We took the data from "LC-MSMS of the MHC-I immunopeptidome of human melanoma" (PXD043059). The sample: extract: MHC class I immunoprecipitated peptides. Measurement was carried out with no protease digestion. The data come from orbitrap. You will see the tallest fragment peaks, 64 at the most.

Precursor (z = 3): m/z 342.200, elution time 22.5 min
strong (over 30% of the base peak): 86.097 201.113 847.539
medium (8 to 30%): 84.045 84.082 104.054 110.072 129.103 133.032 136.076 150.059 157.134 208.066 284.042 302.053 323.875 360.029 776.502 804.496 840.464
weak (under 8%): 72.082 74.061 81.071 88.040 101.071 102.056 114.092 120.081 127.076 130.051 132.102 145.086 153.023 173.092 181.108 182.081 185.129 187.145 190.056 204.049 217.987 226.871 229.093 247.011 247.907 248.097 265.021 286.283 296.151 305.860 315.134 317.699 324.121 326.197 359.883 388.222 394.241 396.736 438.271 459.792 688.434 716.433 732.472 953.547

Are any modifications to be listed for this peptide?
None.

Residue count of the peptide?
A total of 9 residues.

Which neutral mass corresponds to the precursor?
That works out to 1023.578 Da: (m/z − 1.00728) × 3.

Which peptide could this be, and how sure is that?
ALHRRVAAM
Probability correct: 0.99

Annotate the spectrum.
150.059: y1, 840.464: y7, 953.547: y8, 185.129: b2, 317.699: b5++, 804.496: b7, 438.271: b8++, 716.433: b6-NH3, 394.241: b7-NH3++, 157.134: a2, 776.502: a7, 72.082: immonium V, 86.097: immonium L/I, 104.054: immonium M, 110.072: immonium H